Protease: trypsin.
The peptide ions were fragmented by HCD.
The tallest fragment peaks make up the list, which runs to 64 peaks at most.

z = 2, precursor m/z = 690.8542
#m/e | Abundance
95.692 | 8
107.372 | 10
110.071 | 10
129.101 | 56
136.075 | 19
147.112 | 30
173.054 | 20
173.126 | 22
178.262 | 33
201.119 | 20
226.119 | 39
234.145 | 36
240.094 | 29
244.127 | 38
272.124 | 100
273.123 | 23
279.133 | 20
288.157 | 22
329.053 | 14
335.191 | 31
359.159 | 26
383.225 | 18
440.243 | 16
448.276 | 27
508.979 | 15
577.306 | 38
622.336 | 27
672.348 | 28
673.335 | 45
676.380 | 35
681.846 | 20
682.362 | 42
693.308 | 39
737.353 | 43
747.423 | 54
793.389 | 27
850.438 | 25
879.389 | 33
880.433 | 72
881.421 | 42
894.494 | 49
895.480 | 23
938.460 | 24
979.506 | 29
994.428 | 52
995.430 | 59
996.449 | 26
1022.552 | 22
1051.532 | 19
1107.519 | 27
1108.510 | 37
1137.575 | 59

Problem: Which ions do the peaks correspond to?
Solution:
y1: 147.112
y2: 234.145
y3: 335.191
y4: 448.276
y6: 676.380
y7: 747.423
y8: 894.494
y9: 1022.552
y10: 1137.575
b2: 244.127
b3: 359.159
y1-H2O: 129.101
b2-H2O: 226.119
precursor-H2O++: 681.846

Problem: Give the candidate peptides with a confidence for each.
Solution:
* DKDQFAVEITSK (confidence 0.99)
Further peaks fit a co-eluting peptide: DGVLDSVTDQDSK (2+, m/z 689.82): b2 173.054, b3 272.124, y6 693.308, y9 994.428, y10 1107.519